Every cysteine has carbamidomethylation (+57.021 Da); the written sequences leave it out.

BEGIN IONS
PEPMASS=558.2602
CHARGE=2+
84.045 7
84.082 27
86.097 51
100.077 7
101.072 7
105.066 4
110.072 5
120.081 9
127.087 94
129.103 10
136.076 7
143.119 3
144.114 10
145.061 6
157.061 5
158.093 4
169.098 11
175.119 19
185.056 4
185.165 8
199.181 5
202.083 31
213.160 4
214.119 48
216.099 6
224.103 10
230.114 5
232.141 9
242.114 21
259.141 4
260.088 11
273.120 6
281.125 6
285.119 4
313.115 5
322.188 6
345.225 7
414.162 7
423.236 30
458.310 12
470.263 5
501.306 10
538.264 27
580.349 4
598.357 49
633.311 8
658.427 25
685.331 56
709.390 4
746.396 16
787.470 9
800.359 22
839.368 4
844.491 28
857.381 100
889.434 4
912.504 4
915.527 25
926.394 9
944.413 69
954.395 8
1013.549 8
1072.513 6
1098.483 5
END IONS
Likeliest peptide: K[+43.0058]SGDFDTFR
Match probability: 80%
Alternative assignments: [+43.0058]-KSGDFDTFR (confidence 10%)
The fragments leave the site open.
What each peak is, assuming the first:
y1	175.119
y2	322.188
y3	423.236
y4	538.264
y5	685.331
y6	800.359
y7	857.381
y8	944.413
b2	259.141
b4++	216.099
y1-NH3	158.093
y7-H2O	839.368
y8-H2O	926.394
b2-NH3	242.114
b4-NH3	414.162
a1	144.114
internal SGD	260.088
imm F	120.081

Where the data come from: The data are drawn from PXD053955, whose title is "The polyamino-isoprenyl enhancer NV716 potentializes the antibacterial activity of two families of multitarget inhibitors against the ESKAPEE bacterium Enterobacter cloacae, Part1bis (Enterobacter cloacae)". This one is from Enterobacter cloacae. The sample was digested using trypsin. Measurements were performed with Q Exactive Plus as the instrument. Multiply charged fragments may be listed at their singly charged m/z, since the data were charge-deconvoluted.